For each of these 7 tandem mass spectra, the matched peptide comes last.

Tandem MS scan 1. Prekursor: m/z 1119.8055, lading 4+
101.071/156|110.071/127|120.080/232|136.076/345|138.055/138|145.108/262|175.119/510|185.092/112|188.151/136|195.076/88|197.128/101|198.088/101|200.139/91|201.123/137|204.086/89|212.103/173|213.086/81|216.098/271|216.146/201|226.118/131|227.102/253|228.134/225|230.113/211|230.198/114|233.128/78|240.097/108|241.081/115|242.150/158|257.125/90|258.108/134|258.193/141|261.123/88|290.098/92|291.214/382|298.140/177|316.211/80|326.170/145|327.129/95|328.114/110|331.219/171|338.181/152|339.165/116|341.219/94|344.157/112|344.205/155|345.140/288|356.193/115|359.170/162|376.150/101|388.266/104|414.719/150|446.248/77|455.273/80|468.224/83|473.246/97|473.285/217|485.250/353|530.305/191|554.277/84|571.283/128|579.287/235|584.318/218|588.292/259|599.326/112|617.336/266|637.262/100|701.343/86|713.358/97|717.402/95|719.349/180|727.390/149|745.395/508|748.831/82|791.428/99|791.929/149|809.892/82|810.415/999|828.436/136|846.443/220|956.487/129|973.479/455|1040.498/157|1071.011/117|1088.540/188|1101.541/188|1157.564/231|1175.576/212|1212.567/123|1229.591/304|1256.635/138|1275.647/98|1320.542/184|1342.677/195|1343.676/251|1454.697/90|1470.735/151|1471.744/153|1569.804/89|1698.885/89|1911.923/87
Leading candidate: (+144.10)-ISQGSQTQNSVSQEMASSDLQVLNTQVQIQQYPEVFYR as its M+1 isotope
Confidence: 95%
Also possible: nothing close
Cleavages seen: 20 of 37 | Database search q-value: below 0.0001 | Precursor neutral mass: 4475.193 Da (M+1 peak)
Fragment ions: 101.07 -> imm Q | 120.08 -> imm F | 136.08 -> imm Y | 145.11 -> intact tag | 175.12 -> y1 | 198.09 -> int. SQ-H2O | 200.14 -> int. QV-CO | 212.10 -> int. QT-H2O | 216.10 -> int. SQ | 227.10 -> int. PE | 228.13 -> int. QV | 230.11 -> int. QT | 230.20 -> a1 | 233.13 -> int. YP-CO | 240.10 -> int. QE-H2O | 242.15 -> int. LQ | 257.13 -> int. QQ | 258.11 -> int. QE | 258.19 -> b1 | 261.12 -> int. YP | 290.10 -> int. SSD | 326.17 -> int. PEV | 327.13 -> int. SQE-H2O | 338.18 -> y2 | 341.22 -> int. LQV | 344.16 -> int. TQN | 345.14 -> int. SQE | 356.19 -> int. QVQ | 455.27 -> b3-H2O | 468.22 -> y3-NH3 | 473.29 -> b3 | 485.25 -> y3 | 530.31 -> b4 | 584.32 -> y4 | 599.33 -> b5-H2O | 617.34 -> b5 | 713.36 -> y5 | 717.40 -> a6 | 727.39 -> b6-H2O | 745.40 -> b6 | 810.42 -> y6 | 828.44 -> b7-H2O | 846.44 -> b7 | 956.49 -> b8-H2O | 973.48 -> y7 | 1088.54 -> b9 | 1101.54 -> y8 | 1157.56 -> b10-H2O | 1175.58 -> b10 | 1212.57 -> y9-NH3 | 1229.59 -> y9 | 1256.64 -> b11-H2O | 1275.65 -> y21-H2O++ | 1342.68 -> y10 | 1343.68 -> b12-H2O | 1470.74 -> y11 | 1471.74 -> y11 13C | 1569.80 -> y12

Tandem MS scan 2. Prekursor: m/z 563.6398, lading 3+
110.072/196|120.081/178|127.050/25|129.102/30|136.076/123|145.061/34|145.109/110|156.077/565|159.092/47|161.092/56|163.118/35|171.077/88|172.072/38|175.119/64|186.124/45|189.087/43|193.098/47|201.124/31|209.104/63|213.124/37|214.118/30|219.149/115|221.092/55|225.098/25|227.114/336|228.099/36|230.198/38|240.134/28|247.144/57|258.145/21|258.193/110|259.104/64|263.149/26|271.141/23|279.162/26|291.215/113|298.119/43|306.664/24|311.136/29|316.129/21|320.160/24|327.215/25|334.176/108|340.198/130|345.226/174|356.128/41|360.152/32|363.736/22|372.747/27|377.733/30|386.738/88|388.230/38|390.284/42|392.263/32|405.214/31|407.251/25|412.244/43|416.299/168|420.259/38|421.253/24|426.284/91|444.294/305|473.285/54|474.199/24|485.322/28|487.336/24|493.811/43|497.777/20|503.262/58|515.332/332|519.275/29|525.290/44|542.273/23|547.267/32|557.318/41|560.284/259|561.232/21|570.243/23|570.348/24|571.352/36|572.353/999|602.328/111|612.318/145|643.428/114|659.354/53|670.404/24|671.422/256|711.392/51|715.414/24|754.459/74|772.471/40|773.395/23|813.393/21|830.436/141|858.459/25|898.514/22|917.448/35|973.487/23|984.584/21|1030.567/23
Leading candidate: (+144.10)-ISVAGVTSGNVGYLAH
Confidence: 99%
Also possible: nothing close
Cleavages seen: 14 of 15 | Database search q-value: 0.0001 | Precursor neutral mass: 1687.898 Da
Fragment ions: 110.07 -> imm H | 127.05 -> int. SG-H2O | 136.08 -> imm Y | 145.06 -> int. SG | 145.11 -> intact tag | 156.08 -> y1 | 161.09 -> int. TS-CO | 171.08 -> int. TS-H2O | 172.07 -> int. GN | 186.12 -> int. NV-CO | 189.09 -> int. TS | 193.10 -> int. GY-CO | 201.12 -> int. VT | 209.10 -> y2-H2O | 214.12 -> int. NV | 221.09 -> int. GY | 227.11 -> y2 | 230.20 -> a1 | 240.13 -> int. SVA-H2O | 258.15 -> int. SVA | 258.19 -> b1 | 259.10 -> int. SGN | 271.14 -> int. GNV | 320.16 -> int. VGY | 327.22 -> b2-H2O | 334.18 -> int. GYL | 340.20 -> y3 | 345.23 -> b2 | 360.15 -> int. TSGN | 405.21 -> int. GYLA | 416.30 -> a3 | 426.28 -> b3-H2O | 444.29 -> b3 | 487.34 -> a4 | 503.26 -> y4 | 515.33 -> b4 | 560.28 -> y5 | 572.35 -> b5 | 643.43 -> a6 | 659.35 -> y6 | 671.42 -> b6 | 754.46 -> b7-H2O | 772.47 -> b7 | 773.40 -> y7 | 813.39 -> y8-NH3 | 898.51 -> b9-H2O | 917.45 -> y9 | 1030.57 -> b10

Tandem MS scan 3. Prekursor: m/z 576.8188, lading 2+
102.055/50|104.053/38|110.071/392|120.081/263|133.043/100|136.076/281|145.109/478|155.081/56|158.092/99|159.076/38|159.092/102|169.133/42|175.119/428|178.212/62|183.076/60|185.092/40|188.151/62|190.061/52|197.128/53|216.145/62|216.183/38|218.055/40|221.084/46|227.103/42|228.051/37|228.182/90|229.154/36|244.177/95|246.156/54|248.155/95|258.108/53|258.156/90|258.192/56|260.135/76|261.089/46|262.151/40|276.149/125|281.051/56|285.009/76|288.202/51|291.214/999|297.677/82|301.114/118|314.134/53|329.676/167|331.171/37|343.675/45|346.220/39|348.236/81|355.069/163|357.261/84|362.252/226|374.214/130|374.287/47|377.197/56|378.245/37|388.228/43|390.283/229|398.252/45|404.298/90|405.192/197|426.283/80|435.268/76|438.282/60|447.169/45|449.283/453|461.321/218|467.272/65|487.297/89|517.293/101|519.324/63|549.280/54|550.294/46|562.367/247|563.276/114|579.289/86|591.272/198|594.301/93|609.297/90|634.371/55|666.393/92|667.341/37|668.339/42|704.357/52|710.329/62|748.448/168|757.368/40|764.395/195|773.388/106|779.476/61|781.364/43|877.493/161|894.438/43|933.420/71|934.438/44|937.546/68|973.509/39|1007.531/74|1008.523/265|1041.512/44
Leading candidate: (+144.10)-MEWISAK(+144.10)
Confidence: 99%
Also possible: nothing close
Cleavages seen: 6 of 6 | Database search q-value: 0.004 | Precursor neutral mass: 1151.623 Da
Fragment ions: 102.06 -> imm E | 104.05 -> imm M | 145.11 -> intact tag | 159.09 -> imm W | 248.16 -> a1 | 276.15 -> b1 | 291.21 -> y1 | 362.25 -> y2 | 377.20 -> a2 | 405.19 -> b2 | 449.28 -> y3 | 562.37 -> y4 | 563.28 -> a3 | 591.27 -> b3 | 704.36 -> b4 | 748.45 -> y5 | 877.49 -> y6

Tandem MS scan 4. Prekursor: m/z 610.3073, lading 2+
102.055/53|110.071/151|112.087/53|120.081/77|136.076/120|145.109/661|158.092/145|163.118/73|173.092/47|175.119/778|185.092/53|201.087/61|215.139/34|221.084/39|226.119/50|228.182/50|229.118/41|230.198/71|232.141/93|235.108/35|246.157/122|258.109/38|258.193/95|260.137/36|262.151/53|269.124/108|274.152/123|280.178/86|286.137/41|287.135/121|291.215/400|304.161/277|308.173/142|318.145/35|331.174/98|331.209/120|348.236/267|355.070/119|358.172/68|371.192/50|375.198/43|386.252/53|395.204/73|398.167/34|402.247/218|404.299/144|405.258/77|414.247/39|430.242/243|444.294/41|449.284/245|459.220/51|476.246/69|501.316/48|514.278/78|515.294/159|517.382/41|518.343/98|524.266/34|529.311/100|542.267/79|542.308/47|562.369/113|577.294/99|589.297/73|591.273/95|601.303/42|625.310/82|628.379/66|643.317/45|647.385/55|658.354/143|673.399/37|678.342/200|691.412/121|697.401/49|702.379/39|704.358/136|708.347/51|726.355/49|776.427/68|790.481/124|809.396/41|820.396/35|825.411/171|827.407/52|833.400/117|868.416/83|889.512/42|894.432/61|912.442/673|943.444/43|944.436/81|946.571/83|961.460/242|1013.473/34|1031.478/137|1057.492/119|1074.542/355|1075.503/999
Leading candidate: (+144.10)-YSFTTTAER
Confidence: 99%
Also possible: nothing close
Cleavages seen: 8 of 8 | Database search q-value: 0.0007 | Precursor neutral mass: 1218.600 Da
Fragment ions: 102.06 -> imm E | 112.09 -> imm R-NH3 | 120.08 -> imm F | 136.08 -> imm Y | 145.11 -> intact tag | 158.09 -> y1-NH3 | 175.12 -> y1 | 280.18 -> a1 | 287.14 -> y2-NH3 | 304.16 -> y2 | 308.17 -> b1 | 358.17 -> y3-NH3 | 375.20 -> y3 | 395.20 -> b2 | 459.22 -> y4-NH3 | 476.25 -> y4 | 514.28 -> a3 | 524.27 -> b3-H2O | 577.29 -> y5 | 601.30 -> p-H2O++ | 625.31 -> b4-H2O | 643.32 -> b4 | 678.34 -> y6 | 726.36 -> b5-H2O | 825.41 -> y7 | 827.41 -> b6-H2O | 894.43 -> y8-H2O | 912.44 -> y8

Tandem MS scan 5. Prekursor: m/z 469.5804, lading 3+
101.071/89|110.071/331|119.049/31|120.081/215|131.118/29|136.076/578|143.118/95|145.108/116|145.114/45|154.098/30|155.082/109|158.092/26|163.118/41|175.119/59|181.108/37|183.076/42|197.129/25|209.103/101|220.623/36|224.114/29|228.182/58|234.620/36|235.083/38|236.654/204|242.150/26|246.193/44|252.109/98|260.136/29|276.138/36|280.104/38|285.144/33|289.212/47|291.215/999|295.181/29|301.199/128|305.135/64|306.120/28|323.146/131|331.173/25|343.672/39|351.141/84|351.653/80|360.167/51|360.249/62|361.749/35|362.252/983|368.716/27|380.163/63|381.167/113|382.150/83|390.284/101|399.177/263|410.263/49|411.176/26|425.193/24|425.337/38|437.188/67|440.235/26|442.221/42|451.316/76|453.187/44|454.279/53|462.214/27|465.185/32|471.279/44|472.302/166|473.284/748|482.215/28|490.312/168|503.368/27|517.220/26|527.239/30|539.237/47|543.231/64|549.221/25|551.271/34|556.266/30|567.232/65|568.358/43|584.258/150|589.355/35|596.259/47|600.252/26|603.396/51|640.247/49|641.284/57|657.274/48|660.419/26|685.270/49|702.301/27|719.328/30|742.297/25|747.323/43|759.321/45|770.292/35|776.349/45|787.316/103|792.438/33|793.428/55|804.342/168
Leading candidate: FNHANYGLQAK(+144.10)
Confidence: 99%
Also possible: nothing close
Cleavages seen: 7 of 10 | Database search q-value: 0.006 | Precursor neutral mass: 1405.719 Da
Fragment ions: 101.07 -> imm Q | 110.07 -> imm H | 120.08 -> imm F | 136.08 -> imm Y | 145.11 -> intact tag | 181.11 -> int. HA-CO | 209.10 -> int. HA | 224.11 -> int. NH-CO | 242.15 -> int. LQ | 252.11 -> int. NH | 291.22 -> y1 | 323.15 -> int. NHA | 362.25 -> y2 | 381.17 -> b3-H2O | 382.15 -> b3-NH3 | 399.18 -> b3 | 437.19 -> int. NHAN | 453.19 -> b4-NH3 | 472.30 -> y3-H2O | 473.28 -> y3-NH3 | 490.31 -> y3 | 556.27 -> a5 | 567.23 -> b5-NH3 | 584.26 -> b5 | 603.40 -> y4 | 660.42 -> y5 | 719.33 -> a6 | 747.32 -> b6 | 776.35 -> a7 | 787.32 -> b7-NH3 | 804.34 -> b7

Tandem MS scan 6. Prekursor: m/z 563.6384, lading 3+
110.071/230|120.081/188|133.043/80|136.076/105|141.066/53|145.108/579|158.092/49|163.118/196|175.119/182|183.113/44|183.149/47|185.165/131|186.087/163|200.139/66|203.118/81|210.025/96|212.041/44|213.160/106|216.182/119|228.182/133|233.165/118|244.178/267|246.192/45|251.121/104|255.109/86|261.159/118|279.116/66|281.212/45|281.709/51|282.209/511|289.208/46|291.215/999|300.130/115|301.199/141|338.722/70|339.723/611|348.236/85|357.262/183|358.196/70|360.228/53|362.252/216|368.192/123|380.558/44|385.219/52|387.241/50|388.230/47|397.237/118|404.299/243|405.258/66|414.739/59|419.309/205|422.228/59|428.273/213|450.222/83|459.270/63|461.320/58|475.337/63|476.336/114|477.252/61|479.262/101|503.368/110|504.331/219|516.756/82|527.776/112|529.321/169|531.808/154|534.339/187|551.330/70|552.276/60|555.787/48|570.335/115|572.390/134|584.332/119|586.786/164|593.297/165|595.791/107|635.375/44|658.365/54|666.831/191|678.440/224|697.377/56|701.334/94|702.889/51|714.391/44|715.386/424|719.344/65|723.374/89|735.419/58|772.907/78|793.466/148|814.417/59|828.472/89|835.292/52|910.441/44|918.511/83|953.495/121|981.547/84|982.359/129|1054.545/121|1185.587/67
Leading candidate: (+144.10)-VIFMTC(+57.02)N(+0.98)DK(+144.10)K(+144.10)
Confidence: 99%
Also possible: nothing close
Cleavages seen: 9 of 9 | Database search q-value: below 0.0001 | Precursor neutral mass: 1687.893 Da
Fragment ions: 120.08 -> imm F | 133.04 -> imm C(cam) | 145.11 -> intact tag | 216.18 -> a1 | 244.18 -> b1 | 282.21 -> y2++ | 291.22 -> y1 | 339.72 -> y3++ | 357.26 -> b2 | 388.23 -> y4-H2O++ | 397.24 -> y4++ | 476.34 -> a3 | 477.25 -> y5++ | 504.33 -> b3 | 527.78 -> y6++ | 593.30 -> y7++ | 635.38 -> b4 | 666.83 -> y8++ | 678.44 -> y3 | 723.37 -> y9++ | 793.47 -> y4 | 953.50 -> y5 | 1054.55 -> y6 | 1185.59 -> y7

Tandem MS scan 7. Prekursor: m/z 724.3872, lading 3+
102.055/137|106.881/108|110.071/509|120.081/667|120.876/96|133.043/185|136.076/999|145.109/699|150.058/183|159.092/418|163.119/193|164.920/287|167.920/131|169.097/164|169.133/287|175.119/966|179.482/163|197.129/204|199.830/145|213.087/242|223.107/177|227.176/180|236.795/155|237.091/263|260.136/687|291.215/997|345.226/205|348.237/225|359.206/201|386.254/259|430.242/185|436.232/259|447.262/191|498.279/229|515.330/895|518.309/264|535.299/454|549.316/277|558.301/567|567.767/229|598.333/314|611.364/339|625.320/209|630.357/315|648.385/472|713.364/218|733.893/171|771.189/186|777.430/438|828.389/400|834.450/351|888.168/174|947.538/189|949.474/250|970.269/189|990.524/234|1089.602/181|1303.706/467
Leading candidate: (+144.10)-YQVIEGIISPVN(+0.98)DSYGK(+144.10)
Confidence: 90%
Also possible: nothing close
Cleavages seen: 11 of 16 | Precursor neutral mass: 2170.140 Da
Fragment ions: 102.06 -> imm E | 136.08 -> imm Y | 145.11 -> intact tag | 291.22 -> y1 | 348.24 -> y2 | 436.23 -> b2 | 535.30 -> b3 | 598.33 -> y4 | 648.39 -> b4 | 713.36 -> y5 | 777.43 -> b5 | 828.39 -> y6 | 834.45 -> b6 | 947.54 -> b7

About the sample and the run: The sample comes from Mus musculus. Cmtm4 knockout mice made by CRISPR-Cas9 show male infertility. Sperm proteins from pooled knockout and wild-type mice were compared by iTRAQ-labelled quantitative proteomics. The sample was digested using trypsin. Acquired on Q Exactive.